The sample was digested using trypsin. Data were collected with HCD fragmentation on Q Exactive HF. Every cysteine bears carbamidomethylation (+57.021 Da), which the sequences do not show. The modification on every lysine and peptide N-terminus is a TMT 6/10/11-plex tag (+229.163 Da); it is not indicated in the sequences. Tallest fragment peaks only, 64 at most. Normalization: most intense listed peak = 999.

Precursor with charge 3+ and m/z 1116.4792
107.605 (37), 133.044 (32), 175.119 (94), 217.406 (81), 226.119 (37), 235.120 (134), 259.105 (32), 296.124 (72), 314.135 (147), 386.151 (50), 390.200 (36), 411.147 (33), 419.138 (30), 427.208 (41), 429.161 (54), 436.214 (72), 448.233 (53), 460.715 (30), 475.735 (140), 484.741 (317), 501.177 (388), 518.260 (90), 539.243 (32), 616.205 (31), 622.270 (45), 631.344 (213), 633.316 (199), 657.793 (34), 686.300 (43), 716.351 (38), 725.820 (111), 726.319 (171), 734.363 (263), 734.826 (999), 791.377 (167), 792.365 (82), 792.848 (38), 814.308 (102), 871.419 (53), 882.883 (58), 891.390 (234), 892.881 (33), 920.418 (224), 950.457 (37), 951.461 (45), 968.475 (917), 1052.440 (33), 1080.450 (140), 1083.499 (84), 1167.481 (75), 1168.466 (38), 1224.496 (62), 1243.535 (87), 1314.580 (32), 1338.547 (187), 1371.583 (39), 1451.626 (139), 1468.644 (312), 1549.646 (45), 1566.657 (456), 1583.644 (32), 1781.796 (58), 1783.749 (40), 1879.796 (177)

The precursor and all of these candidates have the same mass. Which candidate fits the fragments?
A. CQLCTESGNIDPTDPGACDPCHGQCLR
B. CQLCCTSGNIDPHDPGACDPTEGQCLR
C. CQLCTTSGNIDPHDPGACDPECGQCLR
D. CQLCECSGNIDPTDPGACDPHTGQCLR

Option D: CQLCECSGNIDPTDPGACDPHTGQCLR. The b and y ion matches total 7 for A, 8 for B, 7 for C and 30 for D.

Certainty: 99%
Fragment ions:
y1: 175.12
y3: 448.23
y5: 633.32
y6: 734.36
y7: 871.42
y7++: 436.21
y8: 968.48
y8++: 484.74
y9: 1083.50
y10: 1243.54
y10++: 622.27
y11: 1314.58
y11++: 657.79
y12: 1371.58
y12++: 686.30
y13: 1468.64
y13++: 734.83
y16++: 891.39
b1: 390.20
b2: 518.26
b3: 631.34
b4: 791.38
b5: 920.42
b6: 1080.45
b7: 1167.48
b8: 1224.50
b9: 1338.55
b10: 1451.63
b11: 1566.66
b14: 1879.80
y6-H2O: 716.35
y7-H2O++: 427.21
y8-H2O: 950.46
y8-H2O++: 475.74
y13-H2O++: 725.82
y13-NH3++: 726.32
y16-NH3++: 882.88
internal PGA: 226.12
internal PH: 235.12
internal SGN: 259.11
internal DPT-H2O: 296.12
internal DPT: 314.14
internal PGAC: 386.15
internal CSGN: 419.14
internal DPTD: 429.16
internal PGACD: 501.18
internal PTDPGA: 539.24
Imm-C(cam): 133.04
y8-H2O 13C: 951.46